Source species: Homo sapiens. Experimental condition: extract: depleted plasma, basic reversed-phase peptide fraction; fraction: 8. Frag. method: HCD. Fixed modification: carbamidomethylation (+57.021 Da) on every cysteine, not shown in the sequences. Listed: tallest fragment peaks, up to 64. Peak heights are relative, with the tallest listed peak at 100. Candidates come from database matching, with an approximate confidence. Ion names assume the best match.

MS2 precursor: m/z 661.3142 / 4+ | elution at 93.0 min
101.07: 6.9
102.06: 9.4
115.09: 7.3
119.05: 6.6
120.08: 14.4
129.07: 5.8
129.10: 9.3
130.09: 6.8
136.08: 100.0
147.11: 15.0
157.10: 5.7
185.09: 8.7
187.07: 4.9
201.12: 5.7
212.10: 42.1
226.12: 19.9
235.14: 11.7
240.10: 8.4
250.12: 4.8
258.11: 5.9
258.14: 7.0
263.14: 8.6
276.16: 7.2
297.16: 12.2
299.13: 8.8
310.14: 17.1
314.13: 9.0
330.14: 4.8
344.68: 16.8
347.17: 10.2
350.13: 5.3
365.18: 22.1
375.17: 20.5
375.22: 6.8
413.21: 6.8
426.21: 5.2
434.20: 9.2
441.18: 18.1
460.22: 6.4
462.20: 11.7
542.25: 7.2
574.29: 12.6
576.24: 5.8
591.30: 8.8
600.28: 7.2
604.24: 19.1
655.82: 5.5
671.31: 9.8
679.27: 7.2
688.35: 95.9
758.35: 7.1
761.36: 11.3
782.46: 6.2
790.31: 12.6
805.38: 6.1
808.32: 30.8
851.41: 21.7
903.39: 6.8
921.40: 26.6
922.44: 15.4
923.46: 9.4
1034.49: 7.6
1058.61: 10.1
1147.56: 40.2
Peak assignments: y1 = 147.11 | y2 = 276.16 | y3 = 375.22 | y5 = 591.30 | y6 = 688.35 | y6(2+) = 344.68 | y7 = 851.41 | y8 = 922.44 | y10 = 1147.56 | y10(2+) = 574.29 | y11(2+) = 655.82 | y13(2+) = 761.36 | b6 = 679.27 | b7 = 808.32 | b8 = 921.40 | b9 = 1034.49 | y1-18 = 129.10 | y1-17 = 130.09 | y2-18 = 258.14 | b3-18 = 310.14 | b4-18 = 441.18 | b5-18 = 604.24 | b7-18 = 790.31 | b8-18 = 903.39 | a1 = 102.06 | SP-28 internal = 157.10 | SP internal = 185.09 | GE internal = 187.07 | LS internal = 201.12 | PN internal = 212.10 | PQ internal = 226.12 | PQA internal = 297.16 | SPN internal = 299.13 | PSE internal = 314.13 | YGE internal = 350.13 | PNY internal = 375.17 | YPQA internal = 460.22 | SPNY internal = 462.20 | PSEVE internal = 542.25 | PNYPQ internal = 600.28 | PNYPQA internal = 671.31 | imm(Q) = 101.07 | imm(Y) = 136.08
ID: EPTMYGEILSPNYPQAYPSEVEK, 0.99
Modified residues: none; Molecular formula: C119H176N26O40S; Backbone bonds with an ion: 14 of 22; From protein: Complement C1s subcomponent (C1S, P09871); Position in protein: 16-38; Protein's organism: Homo sapiens; Order not shown by the fragments: E1-G6, P11-N12, P14-Q15, S19-E20